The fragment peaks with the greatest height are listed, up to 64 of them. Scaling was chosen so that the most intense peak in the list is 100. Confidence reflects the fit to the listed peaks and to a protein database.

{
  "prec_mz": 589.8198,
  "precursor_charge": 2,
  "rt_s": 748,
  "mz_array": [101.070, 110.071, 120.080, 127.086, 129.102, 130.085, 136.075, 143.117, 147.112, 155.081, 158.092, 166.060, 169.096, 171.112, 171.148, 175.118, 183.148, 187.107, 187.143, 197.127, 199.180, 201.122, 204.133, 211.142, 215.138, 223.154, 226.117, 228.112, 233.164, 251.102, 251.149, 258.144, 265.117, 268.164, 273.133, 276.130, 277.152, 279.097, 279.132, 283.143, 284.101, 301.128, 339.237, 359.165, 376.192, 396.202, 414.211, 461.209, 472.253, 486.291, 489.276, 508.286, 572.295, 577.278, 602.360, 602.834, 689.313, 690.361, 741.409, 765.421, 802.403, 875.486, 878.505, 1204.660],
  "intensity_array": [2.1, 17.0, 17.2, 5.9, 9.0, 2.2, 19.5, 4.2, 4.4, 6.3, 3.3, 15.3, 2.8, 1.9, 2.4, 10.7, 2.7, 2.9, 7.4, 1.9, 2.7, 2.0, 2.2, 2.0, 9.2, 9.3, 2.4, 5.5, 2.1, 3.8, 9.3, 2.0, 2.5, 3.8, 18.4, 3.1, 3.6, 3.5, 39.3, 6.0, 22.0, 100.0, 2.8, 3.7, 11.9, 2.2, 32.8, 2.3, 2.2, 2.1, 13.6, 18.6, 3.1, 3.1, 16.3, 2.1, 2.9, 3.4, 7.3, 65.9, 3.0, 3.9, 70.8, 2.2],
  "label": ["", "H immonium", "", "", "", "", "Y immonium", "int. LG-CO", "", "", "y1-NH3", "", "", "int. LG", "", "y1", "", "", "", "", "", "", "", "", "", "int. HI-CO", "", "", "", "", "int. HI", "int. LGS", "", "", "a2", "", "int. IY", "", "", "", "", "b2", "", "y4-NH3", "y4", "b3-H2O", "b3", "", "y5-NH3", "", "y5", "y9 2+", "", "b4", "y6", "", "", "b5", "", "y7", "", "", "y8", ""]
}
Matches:
1. YHIYLLGSGR (99%)
Chemical formula: C55H83N15O14
Theoretical neutral mass: 1177.6244 Da
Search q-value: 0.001
Protein: Aspartate aminotransferase, cytoplasmic (aatB, Q54SF7)
Precursor neutral mass: 1177.625 Da
Order not fixed by the main ion series: G7-G9

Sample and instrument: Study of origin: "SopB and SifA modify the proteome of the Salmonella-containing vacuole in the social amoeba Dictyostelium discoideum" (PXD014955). The study covers Dictyostelium discoideum and Salmonella enterica subsp. enterica serovar Typhimurium str. 14028S. The study asks how the Salmonella Typhimurium effectors SopB and SifA remodel the Salmonella-containing vacuole in the amoeba Dictyostelium discoideum. Fractions enriched in the vacuoles were isolated from amoebae infected with wild-type, sopB or sifA bacteria and analysed by gel-fractionated shotgun proteomics. Sample conditions: fraction: gel slice 6. Proteolytic enzyme: trypsin. For these measurements the instrument was Q Exactive and fragmentation was done by HCD.